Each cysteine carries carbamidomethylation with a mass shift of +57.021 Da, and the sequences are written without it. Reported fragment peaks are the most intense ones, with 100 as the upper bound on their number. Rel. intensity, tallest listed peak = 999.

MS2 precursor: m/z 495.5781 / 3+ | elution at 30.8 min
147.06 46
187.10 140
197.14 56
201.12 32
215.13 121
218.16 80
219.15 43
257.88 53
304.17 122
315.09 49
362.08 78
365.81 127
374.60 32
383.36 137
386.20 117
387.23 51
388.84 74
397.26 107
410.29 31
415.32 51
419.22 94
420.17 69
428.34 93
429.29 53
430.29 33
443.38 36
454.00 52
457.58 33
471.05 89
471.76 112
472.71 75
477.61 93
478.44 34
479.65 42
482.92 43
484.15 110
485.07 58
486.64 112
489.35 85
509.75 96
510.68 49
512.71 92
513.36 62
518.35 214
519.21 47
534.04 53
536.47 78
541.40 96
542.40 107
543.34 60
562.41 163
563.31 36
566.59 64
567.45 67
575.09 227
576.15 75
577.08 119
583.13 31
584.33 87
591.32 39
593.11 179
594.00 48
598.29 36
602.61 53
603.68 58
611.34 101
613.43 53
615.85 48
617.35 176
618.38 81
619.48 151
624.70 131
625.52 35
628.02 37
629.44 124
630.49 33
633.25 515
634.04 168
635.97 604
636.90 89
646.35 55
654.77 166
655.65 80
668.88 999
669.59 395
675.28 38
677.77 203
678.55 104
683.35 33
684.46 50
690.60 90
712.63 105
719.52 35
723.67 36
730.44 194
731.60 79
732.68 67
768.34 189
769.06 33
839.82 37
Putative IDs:
  DVM(+15.99)VHIQQVDER 99%
Mods: oxidation on M3
Elemental formula: C61H101N19O22S
Mass error: +2.4 ppm
Explained intensity: 18%
Cleavages seen: 8 of 11
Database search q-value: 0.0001
Protein match: Ribosomal silencing factor RsfS (rsfS, U1FA50)
Position in protein: 88-99
Precursor neutral mass: 1483.712 Da
Order taken from the database: D1-V2, I6-Q7, E11-R12
Assigned peaks:
a_2	187.10
b_2	215.13
y_2	304.17
b_3	362.08
y_3	419.22
b_8²⁺	484.15
y_8²⁺	512.71
y_4	518.35
y_4 isotope	519.21
y_9²⁺	562.41
b_5	598.29
y_10²⁺	635.97
y_5	646.35

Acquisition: The specimen is from Cutibacterium granulosum DSM 20700. The proteins underwent trypsin digestion. MS instrument: Orbitrap Fusion Lumos | fragmentation: CID. Low-resolution MS/MS; allow 0.5 m/z on fragment masses.